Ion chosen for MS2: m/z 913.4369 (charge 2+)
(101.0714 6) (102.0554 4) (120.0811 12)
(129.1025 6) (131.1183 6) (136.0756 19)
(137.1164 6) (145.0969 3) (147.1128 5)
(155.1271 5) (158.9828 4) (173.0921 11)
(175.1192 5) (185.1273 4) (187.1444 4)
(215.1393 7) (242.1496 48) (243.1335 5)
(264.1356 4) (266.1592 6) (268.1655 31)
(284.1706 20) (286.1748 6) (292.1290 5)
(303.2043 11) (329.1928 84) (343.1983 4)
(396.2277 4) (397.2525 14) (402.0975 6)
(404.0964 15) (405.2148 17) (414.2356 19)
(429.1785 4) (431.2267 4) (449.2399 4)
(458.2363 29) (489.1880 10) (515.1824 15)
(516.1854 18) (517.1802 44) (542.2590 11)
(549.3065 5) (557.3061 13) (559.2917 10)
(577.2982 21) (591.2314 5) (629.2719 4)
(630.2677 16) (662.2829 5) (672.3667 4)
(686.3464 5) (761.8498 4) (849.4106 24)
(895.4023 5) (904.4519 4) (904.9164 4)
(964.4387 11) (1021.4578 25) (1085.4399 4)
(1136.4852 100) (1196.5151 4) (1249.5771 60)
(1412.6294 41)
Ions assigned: 175.1192 is y1; 329.1928 is y3; 458.2363 is y4; 557.3061 is y5; 686.3464 is y6; 849.4106 is y7; 964.4387 is y8; 1021.4578 is y9; 1136.4852 is y10; 1249.5771 is y11; 1412.6294 is y12; 173.0921 is b2; 286.1748 is b3; 414.2356 is b4; 577.2982 is b5; 761.8498 is y13-18^2; 268.1655 is b3-18; 396.2277 is b4-18; 559.2917 is b5-18; 672.3667 is b6-18; 145.0969 is a2; 549.3065 is a5; 904.9164 is prec-17^2; 187.1444 is int. TL-28; 215.1393 is int. TL; 242.1496 is int. LQ; 264.1356 is int. QY-28; 292.1290 is int. QY; 343.1983 is int. TLQ; 405.2148 is int. LQY; 101.0714 is imm. Q; 102.0554 is imm. E; 136.0756 is imm. Y
Possible sequences:
- ATLQYLN[Deamidated]GDYEVEPGR | 0.99
Chemical formula: C80H120N20O29
Mass error: +3.4 ppm
Explained intensity: 70%
Source protein: Adenylate cyclase type 6 (ADCY6, O43306)
Protein's organism: Homo sapiens
Neutral mass: 1824.859 Da
Order not shown by the fragments: A1-T2, P14-G15

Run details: The sample derives from Homo sapiens. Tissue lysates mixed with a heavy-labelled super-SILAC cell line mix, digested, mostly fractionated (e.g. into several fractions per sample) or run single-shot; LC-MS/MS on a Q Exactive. The peptides come from proteins digested with trypsin. Frag. method: HCD.